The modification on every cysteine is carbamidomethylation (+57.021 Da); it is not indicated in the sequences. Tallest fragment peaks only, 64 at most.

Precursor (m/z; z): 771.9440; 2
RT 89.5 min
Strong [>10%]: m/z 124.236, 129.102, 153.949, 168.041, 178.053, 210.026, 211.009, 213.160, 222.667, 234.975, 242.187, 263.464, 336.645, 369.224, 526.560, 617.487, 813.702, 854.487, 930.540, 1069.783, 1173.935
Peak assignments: 369.224 (y3) | 854.487 (y8) | 242.187 (b2)
Candidate peptides:
1. IKTFAQPAAFVPPR [possible, 60%]

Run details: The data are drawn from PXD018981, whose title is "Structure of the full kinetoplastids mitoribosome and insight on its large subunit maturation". Species in the dataset: Leishmania tarentolae and Trypanosoma cruzi cruzi. Digestion was done with trypsin. The spectra were recorded on Q Exactive.